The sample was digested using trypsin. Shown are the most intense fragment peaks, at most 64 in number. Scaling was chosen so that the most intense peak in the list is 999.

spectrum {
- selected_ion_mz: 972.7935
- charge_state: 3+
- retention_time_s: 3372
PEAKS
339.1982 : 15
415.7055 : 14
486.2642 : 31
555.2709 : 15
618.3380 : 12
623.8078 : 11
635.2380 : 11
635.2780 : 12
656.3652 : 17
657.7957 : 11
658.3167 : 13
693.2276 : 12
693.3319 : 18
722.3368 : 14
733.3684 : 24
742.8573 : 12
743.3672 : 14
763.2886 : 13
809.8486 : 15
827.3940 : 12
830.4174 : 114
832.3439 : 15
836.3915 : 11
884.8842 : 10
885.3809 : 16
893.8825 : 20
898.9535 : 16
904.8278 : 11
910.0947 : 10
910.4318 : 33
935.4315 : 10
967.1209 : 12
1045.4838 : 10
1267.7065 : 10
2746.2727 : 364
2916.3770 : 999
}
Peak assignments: y(5) at 618.34, y(6) +D at 733.37, y(7) +P at 830.42, y(7)^2 at 415.71, y(11)^2 at 623.81, y(25) at 2746.27, b(4) at 339.20, b(5) +F at 486.26, b(7) +GI at 656.37, b(14)^2 at 742.86, y(15)-H2O^2 at 836.39, b(17)-NH3^2 at 884.88, parent-NH3^3 at 967.12, parent at 2916.38, internal PDDVK at 555.27, b(17)-NH3^2 13C at 885.38
Ranked matches: {"GLPAFGIYGHDVQEADDTSIPDDVKEK": "fairly confident"}
Mods: none; Chemical formula: C128H194N32O46; Monoisotopic mass: 2915.3825 Da; Error: -8.2 ppm; Cleavages seen: 9 of 26; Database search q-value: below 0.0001; Order not fixed by the main ion series: G1-L2, P3-A4, G6-I7, Y8-E14, A15-D16, D17-I20, D23-K27